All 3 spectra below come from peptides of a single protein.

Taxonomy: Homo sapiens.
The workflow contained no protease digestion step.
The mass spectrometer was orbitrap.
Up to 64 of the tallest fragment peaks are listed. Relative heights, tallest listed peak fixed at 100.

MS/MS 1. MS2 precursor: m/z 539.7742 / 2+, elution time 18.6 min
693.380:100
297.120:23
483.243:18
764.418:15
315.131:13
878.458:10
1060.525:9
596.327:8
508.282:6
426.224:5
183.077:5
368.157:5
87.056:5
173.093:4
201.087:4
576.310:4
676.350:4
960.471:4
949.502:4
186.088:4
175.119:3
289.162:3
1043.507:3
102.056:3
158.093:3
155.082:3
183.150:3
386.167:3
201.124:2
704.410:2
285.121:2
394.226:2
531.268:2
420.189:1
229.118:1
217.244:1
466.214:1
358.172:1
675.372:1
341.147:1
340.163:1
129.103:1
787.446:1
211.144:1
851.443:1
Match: EANAPIGHNR (prob. 99%)
Identified fragments: 693.380 y6; 297.120 b3-H2O; 483.243 y4; 764.418 y7; 315.131 b3; 878.458 y8; 596.327 y5; 426.224 y3; 183.077 b2-H2O; 368.157 b4-H2O; 87.056 imm(N); 173.093 a2; 201.087 b2; 676.350 y6-NH3; 949.502 y9; 186.088 internal-AN; 175.119 y1; 289.162 y2; 102.056 a1; 158.093 y1-NH3; 183.150 internal-PI-CO; 386.167 b4; 466.214 y4-NH3; 358.172 a4; 211.144 internal-PI

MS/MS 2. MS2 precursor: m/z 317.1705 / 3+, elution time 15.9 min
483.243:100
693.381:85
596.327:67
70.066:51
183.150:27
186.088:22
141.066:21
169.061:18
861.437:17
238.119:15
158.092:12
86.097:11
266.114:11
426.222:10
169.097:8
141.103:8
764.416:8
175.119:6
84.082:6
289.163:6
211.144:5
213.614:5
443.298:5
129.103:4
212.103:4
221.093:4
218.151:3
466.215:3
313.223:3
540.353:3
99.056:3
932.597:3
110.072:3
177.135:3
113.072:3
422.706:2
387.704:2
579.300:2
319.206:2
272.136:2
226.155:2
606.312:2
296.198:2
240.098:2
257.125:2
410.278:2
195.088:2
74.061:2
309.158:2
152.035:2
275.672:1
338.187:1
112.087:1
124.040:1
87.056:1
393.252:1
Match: ANAPIGHNR (prob. 99%)
Identified fragments: 483.243 y4; 693.381 y6; 596.327 y5; 70.066 imm(P); 183.150 internal-PI-CO; 186.088 b2; 169.061 b2-NH3; 861.437 y8-NH3; 158.092 a2; 86.097 imm(L/I); 426.222 y3; 169.097 internal-AP; 141.103 internal-AP-CO; 764.416 y7; 175.119 y1; 289.163 y2; 211.144 internal-PI; 213.614 y3 2+; 466.215 y4-NH3; 110.072 imm(H); 579.300 y5-NH3; 272.136 y2-NH3; 240.098 b3-NH3; 257.125 b3; 195.088 internal-GH; 112.087 imm(R-NH3); 87.056 imm(N)
Looks chimeric with: KLAPPPKKA [z=3] - 218.151 y2; 313.223 b3; 410.278 b4; 443.298 y4; 540.353 y5

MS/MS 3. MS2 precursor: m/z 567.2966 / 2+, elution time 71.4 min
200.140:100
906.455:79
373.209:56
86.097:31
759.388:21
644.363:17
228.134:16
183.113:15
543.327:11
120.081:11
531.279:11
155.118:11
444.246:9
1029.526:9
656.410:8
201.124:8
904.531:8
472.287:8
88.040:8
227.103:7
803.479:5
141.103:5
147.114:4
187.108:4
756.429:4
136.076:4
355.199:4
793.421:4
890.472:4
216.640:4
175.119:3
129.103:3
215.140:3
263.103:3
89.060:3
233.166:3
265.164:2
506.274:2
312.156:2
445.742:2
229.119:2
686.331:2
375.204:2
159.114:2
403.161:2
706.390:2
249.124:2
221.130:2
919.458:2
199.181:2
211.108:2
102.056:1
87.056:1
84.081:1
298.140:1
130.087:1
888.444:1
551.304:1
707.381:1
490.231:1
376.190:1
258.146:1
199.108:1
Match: NIFDLSAPEK (prob. 99%)
Identified fragments: 200.140 a2; 906.455 y8; 373.209 y3; 86.097 imm(L/I); 759.388 y7; 644.363 y6; 228.134 b2; 183.113 internal-LS-H2O; 120.081 imm(F); 531.279 y5; 444.246 y4; 201.124 internal-LS; 88.040 imm(D); 227.103 internal-PE; 147.114 y1; 355.199 y3-H2O; 129.103 y1-H2O; 263.103 internal-FD; 229.119 internal-DL; 375.204 b3; 211.108 b2-NH3; 102.056 imm(E); 87.056 a1; 84.081 imm(K-NH3); 298.140 internal-APE; 130.087 y1-NH3; 888.444 y8-H2O; 490.231 b4; 376.190 internal-IFD; 258.146 y2-H2O; 199.108 internal-PE-CO

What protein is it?
Tyrosinase (TYR, P14679).

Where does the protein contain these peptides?
NIFDLSAPEK (122-131), EANAPIGHNR (413-422), ANAPIGHNR (414-422).

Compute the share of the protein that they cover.
Covered residues: 20/529 (4%).